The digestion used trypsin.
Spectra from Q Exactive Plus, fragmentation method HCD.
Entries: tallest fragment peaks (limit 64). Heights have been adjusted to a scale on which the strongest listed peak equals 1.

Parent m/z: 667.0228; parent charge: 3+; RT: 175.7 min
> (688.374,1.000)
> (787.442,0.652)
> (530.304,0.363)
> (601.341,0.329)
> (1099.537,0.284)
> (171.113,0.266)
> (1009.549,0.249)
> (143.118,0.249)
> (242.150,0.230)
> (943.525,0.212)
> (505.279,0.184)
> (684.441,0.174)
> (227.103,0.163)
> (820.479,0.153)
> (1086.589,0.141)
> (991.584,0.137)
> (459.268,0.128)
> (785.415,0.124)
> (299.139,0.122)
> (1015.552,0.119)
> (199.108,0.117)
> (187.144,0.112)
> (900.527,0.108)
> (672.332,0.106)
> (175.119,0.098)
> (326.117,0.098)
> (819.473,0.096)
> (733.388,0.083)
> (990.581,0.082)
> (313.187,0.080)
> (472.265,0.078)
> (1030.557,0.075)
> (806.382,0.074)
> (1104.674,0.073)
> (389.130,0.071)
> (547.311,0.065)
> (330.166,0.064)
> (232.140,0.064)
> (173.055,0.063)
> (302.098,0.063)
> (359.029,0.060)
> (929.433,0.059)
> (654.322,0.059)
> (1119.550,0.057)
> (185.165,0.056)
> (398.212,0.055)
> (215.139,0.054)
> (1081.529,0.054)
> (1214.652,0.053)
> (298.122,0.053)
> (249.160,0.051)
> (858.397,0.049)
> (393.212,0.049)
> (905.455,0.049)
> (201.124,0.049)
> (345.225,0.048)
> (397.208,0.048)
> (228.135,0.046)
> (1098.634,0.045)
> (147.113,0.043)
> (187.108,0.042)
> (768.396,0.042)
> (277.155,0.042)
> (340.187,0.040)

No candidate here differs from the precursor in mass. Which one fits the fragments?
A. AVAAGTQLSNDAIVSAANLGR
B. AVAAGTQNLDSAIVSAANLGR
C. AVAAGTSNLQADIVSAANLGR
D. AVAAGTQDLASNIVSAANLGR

Option C.

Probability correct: 0.99
What each peak is:
a2	143.118
b2	171.113
y1	175.119
internal VS	187.108
internal NL	228.135
y2	232.140
b3	242.150
b4	313.187
y3	345.225
y4	459.268
y5	530.304
y6	601.341
b8-H2O	654.322
b8	672.332
y7	688.374
b9-NH3	768.396
b9	785.415
y8	787.442
y9	900.527
y10	1015.552
b12-H2O	1081.529
y11	1086.589
b12	1099.537
y12	1214.652